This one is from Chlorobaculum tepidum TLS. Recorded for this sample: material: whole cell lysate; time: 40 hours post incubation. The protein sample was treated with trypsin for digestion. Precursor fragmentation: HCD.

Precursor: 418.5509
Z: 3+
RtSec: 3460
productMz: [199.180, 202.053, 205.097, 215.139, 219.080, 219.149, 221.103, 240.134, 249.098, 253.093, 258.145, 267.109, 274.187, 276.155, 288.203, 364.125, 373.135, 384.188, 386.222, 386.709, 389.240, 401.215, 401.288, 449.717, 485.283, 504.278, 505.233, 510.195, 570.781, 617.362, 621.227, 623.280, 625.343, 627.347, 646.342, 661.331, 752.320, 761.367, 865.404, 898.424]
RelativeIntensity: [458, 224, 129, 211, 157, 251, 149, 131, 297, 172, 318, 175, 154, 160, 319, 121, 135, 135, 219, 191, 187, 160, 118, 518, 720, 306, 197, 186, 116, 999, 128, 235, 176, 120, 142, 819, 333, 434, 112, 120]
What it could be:
  LLEHDQELEK (confidence 99%)
Calculated mass: 1252.6299 Da
Error: +0.7 ppm
Matched intensity: 30%
Bond coverage: 6 of 9
Protein: Ferrous iron transport protein B (feoB-1, Q8KBP3)
Protein positions: 227-236
Taxon: Chlorobaculum tepidum
Order not shown by the fragments: L2-E3, Q6-E7, E9-K10
Peak assignments: 449.72 y(7)(2+) | 199.18 a(2) | 761.37 y(6) | 258.15 y(2)-18 | 505.23 y(8)-18(2+) | 389.24 y(3) | 510.20 int. EHDQ | 276.16 y(2) | 646.34 y(5) | 373.14 int. DQE | 898.42 y(7) | 570.78 y(9)(2+) | 865.40 b(7)